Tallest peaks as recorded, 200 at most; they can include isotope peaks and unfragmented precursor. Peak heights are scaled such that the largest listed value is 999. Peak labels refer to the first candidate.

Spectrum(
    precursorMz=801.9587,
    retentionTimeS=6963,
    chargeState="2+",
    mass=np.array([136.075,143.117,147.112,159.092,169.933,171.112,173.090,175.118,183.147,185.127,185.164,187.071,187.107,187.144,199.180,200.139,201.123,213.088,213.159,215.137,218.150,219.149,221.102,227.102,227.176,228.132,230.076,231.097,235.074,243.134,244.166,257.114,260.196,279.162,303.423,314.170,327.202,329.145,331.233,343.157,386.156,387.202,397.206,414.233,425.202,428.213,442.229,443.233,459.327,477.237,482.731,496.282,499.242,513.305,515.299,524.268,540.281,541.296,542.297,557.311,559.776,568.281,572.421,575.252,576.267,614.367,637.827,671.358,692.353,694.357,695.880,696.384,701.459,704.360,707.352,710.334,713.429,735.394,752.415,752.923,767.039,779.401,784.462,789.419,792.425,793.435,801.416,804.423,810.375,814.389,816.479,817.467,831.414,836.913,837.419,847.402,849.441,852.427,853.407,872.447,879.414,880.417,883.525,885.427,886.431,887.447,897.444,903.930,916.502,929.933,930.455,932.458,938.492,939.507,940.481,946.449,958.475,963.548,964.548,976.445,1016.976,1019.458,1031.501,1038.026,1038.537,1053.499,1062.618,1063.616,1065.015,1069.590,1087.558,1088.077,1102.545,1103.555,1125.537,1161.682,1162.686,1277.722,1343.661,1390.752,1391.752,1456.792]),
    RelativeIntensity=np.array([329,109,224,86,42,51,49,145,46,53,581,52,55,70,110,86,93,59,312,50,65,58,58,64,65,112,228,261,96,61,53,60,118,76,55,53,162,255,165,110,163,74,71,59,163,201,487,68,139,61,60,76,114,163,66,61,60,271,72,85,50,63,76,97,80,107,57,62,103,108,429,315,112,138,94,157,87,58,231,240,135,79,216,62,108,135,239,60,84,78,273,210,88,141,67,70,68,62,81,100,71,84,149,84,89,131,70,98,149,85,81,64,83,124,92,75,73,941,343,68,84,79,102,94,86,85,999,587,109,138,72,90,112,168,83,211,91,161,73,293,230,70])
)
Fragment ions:
- y9, 1062.618
- y8, 963.548
- y9 M+1, 1063.616
- a2, 185.164
- b4, 442.229
- y12++, 695.880
- y8 M+1, 964.548
- y12++ M+1, 696.384
- b2, 213.159
- y12, 1390.752
- y7, 816.479
- b5, 541.296
- int. NDV, 329.145
- y13++, 752.415
- y12 M+1, 1391.752
- int. ND, 230.076
- y1, 147.112
- y10, 1161.682
- int. NDVV, 428.213
- y3, 331.233
- b4-NH3, 425.202
- b3, 327.202
- y4, 459.327
- prec-NH3++, 793.435
- y2, 260.196
- int. LN, 228.132
- y6, 701.459
- int. LND, 343.157
- b9, 1031.501
- y10 M+1, 1162.686
- b8-NH3 M+1, 886.431
- int. KA, 200.139
- b8-NH3, 885.427
- b5 M+1, 542.297
- b13, 1456.792
- b4 M+1, 443.233
- b5-NH3, 524.268
- int. EL, 243.134
- a4, 414.233
- int. DVV, 314.170
- int. AI, 185.127
- int. EL-CO, 215.137
Best hit: VLNDVVFDELKAIK
ID confidence: very high
Close rivals: none in contention
Modifications: none; Chemical formula: C74H123N17O22; Error: -0.0 ppm; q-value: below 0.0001

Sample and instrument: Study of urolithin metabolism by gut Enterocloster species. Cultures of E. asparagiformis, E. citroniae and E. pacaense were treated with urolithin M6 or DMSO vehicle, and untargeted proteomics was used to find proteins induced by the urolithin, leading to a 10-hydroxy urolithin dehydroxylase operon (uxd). Recorded for this sample: material: cell lysate; treatment: vehicle (DMSO); time: 4 h. The peptides come from proteins digested with trypsin. Instrument of acquisition: Orbitrap Fusion.